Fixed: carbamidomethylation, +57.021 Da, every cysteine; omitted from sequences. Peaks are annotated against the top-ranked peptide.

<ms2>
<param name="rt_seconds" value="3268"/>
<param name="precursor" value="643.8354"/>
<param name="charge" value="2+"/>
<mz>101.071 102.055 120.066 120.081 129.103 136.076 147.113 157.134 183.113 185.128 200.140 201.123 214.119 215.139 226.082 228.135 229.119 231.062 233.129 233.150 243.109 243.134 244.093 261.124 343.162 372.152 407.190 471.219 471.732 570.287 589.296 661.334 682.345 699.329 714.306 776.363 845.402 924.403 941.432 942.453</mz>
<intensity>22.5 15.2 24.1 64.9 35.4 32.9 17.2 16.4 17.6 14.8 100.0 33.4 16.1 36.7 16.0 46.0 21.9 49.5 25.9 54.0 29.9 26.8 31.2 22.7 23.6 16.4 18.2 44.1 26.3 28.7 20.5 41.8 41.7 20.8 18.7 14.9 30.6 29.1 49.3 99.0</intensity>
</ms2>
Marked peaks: 120.07: y1; 233.15: y2; 228.14: b2; 471.22: b4; 570.29: b5; 699.33: b6; 941.43: b8; 102.06: y1-H2O; 215.14: y2-H2O; 924.40: b8-NH3; 200.14: a2; 343.16: int NEV; 372.15: int ENQ; 101.07: immonium Q
Leading candidate: NINEVENQILT
ID confidence: 99%
Runners-up: none close
Molecular formula: C54H91N15O21 | Error: +3.8 ppm | Termini: one end was not made by the enzyme

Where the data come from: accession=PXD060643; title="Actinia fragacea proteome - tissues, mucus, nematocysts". Sample species: Actinia fragacea. Recorded for this sample: extract: SDT buffer protein extract, trypsin digest. Proteolysis: trypsin. MS instrument: Q Exactive HF | fragmentation: HCD.